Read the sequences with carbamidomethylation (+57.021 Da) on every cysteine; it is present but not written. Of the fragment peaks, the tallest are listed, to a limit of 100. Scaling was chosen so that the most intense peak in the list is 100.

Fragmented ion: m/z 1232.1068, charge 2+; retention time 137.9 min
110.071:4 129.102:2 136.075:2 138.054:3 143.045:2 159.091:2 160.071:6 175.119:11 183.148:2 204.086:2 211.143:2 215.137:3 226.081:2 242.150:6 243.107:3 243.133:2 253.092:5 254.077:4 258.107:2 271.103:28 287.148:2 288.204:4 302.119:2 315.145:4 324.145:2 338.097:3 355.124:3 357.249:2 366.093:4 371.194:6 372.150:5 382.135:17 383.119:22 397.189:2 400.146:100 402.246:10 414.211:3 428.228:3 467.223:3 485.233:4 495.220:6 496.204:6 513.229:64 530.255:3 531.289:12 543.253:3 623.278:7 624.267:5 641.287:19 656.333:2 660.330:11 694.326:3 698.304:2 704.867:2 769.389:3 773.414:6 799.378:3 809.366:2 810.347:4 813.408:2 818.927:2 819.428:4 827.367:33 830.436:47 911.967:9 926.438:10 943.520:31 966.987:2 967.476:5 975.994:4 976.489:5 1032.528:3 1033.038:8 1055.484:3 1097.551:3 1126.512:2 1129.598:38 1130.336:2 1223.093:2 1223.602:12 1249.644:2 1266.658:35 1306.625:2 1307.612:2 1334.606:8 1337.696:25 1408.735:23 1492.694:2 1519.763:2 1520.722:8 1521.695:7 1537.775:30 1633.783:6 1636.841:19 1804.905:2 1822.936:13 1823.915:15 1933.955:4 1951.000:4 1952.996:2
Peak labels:
110.07  imm(H)
143.05  b1
159.09  imm(W)
175.12  y1
215.14  internal EL-28
242.15  internal LQ
243.11  a2
243.13  internal EL
253.09  b2-18
254.08  b2-17
258.11  internal QE
271.10  b2
287.15  internal QW-28
288.20  y2
315.15  internal QW
324.15  internal HW
371.19  internal QEL
372.15  a3
382.14  b3-18
383.12  b3-17
400.15  b3
402.25  y3
414.21  internal QWV
428.23  internal LQW
485.23  a4
495.22  b4-18
496.20  b4-17
513.23  b4
531.29  y4
543.25  internal QWVE
623.28  b5-18
624.27  b5-17
641.29  b5
660.33  y5
704.87  y12^2+
769.39  y13^2+
773.41  y6
810.35  b6-17
813.41  y7-17
818.93  y14^2+
827.37  b6
830.44  y7
911.97  y15^2+
926.44  b7
943.52  y8
966.99  y16-18^2+
967.48  y16-17^2+
975.99  y16^2+
976.49  y16^2+ 13C
1032.53  y17^2+
1055.48  b8
1126.51  b9
1129.60  y9
1223.09  p-18^2+
1223.60  p-17^2+
1266.66  y10
1306.63  a11
1334.61  b11
1337.70  y11
1408.74  y12
1519.76  y13-18
1537.78  y13
1633.78  b13
1636.84  y14
1804.91  y15-18
1822.94  y15
1933.96  y16-17
Hits:
#1 [Formyl]-NQELQWVEAAHWIGLEENLR (75%)
Measured neutral mass: 2462.199 Da

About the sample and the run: Sample origin: Mus musculus. Recorded for this sample: genotype: wild type; material: heart; extract: integral membrane fraction (carbonate-extracted); time: adult. Digestion of the proteins employed trypsin.